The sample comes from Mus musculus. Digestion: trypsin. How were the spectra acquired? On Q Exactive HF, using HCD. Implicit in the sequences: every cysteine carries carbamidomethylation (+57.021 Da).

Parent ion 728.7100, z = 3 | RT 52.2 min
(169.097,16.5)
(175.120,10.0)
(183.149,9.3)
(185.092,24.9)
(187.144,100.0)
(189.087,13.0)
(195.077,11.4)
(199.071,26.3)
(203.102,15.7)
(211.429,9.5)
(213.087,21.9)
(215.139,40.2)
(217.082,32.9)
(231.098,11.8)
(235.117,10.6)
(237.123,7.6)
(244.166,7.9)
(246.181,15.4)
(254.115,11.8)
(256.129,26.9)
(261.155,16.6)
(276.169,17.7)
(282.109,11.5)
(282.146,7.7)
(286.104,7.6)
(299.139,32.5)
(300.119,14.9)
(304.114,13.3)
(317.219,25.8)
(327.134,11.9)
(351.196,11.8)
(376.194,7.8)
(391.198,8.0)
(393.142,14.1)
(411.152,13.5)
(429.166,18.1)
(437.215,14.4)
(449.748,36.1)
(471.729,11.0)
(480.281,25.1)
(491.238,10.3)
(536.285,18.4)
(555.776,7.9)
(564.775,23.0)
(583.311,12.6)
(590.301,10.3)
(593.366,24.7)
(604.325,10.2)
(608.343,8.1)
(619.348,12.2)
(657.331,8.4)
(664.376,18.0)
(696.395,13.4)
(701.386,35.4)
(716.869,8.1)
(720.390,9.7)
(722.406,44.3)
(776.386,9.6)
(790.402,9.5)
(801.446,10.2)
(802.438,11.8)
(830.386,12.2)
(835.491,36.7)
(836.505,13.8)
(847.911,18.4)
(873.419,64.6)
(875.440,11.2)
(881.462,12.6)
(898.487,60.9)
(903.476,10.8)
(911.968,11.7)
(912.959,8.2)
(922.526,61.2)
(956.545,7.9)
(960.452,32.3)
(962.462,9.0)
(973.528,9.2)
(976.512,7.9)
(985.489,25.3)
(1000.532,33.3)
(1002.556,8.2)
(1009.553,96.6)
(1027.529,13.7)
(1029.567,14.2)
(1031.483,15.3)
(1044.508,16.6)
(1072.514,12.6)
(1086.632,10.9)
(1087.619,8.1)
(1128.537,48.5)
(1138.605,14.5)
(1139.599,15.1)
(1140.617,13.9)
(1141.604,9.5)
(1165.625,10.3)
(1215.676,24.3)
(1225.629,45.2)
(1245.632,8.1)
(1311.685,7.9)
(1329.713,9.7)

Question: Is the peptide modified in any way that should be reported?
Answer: No modifications to list.

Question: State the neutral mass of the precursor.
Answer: Using (m/z − 1.00728) × 3, the mass is 2183.108 Da.

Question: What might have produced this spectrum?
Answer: TIFKDFYELEPHKFQNK (very strong)

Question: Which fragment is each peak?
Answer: 187.144 a2 | 215.139 b2 | 261.155 y2 | 391.198 int(FKD) | 449.748 y7^2 | 536.285 y4 | 657.331 y15^3 | 664.376 y5 | 716.869 y11^2 | 790.402 y12^2 | 801.446 y6 | 847.911 y13^2 | 881.462 y7-17 | 898.487 y7 | 911.968 y14^2 | 985.489 y15^2 | 1027.529 y8 | 1044.508 b8 | 1140.617 y9
Apparently also in the isolation window: ETSESSLELYAVK (2+, m/z 728.36): 231.098 b2 | 246.181 y2 | 317.219 y3 | 480.281 y4 | 593.366 y5 | 722.406 y6 | 835.491 y7 | 922.526 y8 | 1009.553 y9 | 1138.605 y10 | 1225.629 y11